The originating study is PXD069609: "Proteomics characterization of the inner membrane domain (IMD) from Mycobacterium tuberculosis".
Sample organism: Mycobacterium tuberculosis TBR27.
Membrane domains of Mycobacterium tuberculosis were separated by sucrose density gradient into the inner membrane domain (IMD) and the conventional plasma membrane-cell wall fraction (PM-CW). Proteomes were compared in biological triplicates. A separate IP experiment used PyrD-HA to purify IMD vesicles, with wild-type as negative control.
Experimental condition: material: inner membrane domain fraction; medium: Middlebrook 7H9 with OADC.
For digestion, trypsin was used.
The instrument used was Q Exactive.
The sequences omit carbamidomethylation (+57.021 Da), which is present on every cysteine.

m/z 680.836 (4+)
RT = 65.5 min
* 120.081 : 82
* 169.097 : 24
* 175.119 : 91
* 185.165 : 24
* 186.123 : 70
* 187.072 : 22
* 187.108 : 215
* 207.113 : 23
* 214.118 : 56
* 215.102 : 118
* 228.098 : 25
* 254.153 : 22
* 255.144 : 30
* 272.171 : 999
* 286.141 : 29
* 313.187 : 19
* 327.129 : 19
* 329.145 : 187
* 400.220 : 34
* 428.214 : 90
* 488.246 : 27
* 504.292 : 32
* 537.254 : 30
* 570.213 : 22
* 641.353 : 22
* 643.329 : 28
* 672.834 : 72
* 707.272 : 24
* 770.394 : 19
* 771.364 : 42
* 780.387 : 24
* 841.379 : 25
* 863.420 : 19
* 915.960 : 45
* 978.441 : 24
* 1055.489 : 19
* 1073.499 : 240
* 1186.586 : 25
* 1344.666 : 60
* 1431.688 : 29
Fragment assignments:
ion	m/z
y2	272.171
a2	187.108
b3	329.145
b2	215.102
y1	175.119
b4	428.214
Imm-F	120.081
y12 2+	672.834
VN-CO internal	186.123
y12	1344.666
VN internal	214.118
a4	400.220
PGVLH internal	504.292
y2-NH3	255.144
y9-H2O 2+	537.254
VDA internal	286.141
y7	841.379
y8	978.441
PGV internal	254.153
DA internal	187.072
PGVLHH internal	641.353
VNV internal	313.187
Sequences that fit: {"DVNVVDAASFSSAIPGVLHHETSDPR": "90%"}
Modified residues: none
Molecular formula: C117H182N34O41
Theoretical neutral mass: 2719.3202 Da
Matched intensity: 77%
Cleavages seen: 8 of 25
Neutral mass: 2719.315 Da